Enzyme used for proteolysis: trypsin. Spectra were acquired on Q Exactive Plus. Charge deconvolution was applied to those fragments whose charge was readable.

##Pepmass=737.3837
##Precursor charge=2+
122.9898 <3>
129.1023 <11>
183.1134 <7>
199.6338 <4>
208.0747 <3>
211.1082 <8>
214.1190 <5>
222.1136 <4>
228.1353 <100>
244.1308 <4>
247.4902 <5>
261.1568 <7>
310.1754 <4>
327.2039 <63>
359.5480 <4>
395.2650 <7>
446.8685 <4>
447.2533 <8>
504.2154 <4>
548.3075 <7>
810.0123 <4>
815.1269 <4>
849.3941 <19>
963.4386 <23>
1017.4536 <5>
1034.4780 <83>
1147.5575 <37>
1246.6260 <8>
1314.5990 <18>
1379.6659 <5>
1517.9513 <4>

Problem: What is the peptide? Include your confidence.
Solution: LNVIANGEDTSVNK, high, 99%

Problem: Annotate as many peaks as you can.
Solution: 129.1023: y1-H2O | 211.1082: b2-NH3 | 214.1190: NV internal | 228.1353: b2 | 244.1308: y2-NH3 | 261.1568: y2 | 310.1754: b3-NH3 | 327.2039: b3 | 447.2533: y4 | 548.3075: y5 | 849.3941: y8 | 963.4386: y9 | 1017.4536: y10-NH3 | 1034.4780: y10 | 1147.5575: y11 | 1246.6260: y12

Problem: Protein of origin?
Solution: OmpA-OmpF porin, OOP family (SAMN05444388_104169, A0A1M6V170), residues 390 to 403; the same sequence is also encoded elsewhere (other genes: 1).

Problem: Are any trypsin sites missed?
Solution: No missed cleavages.